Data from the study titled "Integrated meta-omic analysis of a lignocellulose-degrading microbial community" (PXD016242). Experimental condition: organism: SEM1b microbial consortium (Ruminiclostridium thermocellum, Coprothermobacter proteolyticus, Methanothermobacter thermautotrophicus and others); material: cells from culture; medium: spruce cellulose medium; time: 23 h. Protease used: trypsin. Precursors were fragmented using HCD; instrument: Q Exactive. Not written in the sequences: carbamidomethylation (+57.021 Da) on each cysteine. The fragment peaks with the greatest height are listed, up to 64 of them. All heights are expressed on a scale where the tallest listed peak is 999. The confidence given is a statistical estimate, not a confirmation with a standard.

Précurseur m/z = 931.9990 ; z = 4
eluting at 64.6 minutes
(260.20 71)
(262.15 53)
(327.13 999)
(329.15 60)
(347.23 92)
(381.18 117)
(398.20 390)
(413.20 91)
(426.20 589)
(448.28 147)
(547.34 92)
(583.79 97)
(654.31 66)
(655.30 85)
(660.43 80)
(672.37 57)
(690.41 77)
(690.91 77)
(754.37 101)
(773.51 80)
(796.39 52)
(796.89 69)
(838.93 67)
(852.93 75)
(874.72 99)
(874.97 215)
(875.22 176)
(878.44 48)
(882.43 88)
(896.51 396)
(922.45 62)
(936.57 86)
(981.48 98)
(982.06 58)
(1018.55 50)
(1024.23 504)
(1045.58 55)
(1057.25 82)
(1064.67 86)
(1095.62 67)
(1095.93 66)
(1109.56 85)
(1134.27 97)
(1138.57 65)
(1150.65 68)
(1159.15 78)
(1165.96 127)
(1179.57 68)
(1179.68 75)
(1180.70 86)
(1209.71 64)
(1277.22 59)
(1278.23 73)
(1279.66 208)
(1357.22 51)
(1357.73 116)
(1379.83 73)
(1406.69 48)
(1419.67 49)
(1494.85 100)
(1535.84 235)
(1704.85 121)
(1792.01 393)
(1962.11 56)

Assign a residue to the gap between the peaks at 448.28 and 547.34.
That is a gap of 99.06, so it matches valine (V) (residue mass 99.07).

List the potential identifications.
TQPNDVPFICHVQVQGLPSLDSLDKYLLVTSLK, probability 0.99

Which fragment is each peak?
260.20 (y2), 327.13 (int(PND)), 329.15 (int(NDV)), 347.23 (y3), 413.20 (int(PSLD)), 426.20 (int(PNDV)), 448.28 (y4), 547.34 (y5), 655.30 (b6), 660.43 (y6), 690.41 (y12^2+), 690.91 (y12^2+ isotope), 754.37 (int(PFICHV)), 773.51 (y7), 874.72 (y31^4+), 874.97 (y31^4+ isotope), 875.22 (y31^4+ 2nd isotope), 882.43 (b15^2+), 896.51 (y16^2+), 936.57 (y8), 1024.23 (y27^3+), 1045.58 (y19^2+), 1057.25 (y28^3+), 1064.67 (y9), 1150.65 (y21-17^2+), 1159.15 (y21^2+), 1165.96 (y31^3+), 1179.68 (y10), 1180.70 (y10 isotope), 1277.22 (y23^2+), 1357.22 (y24^2+), 1357.73 (y24^2+ isotope), 1379.83 (y12), 1494.85 (y13), 1535.84 (y27^2+), 1792.01 (y16), 1962.11 (y18)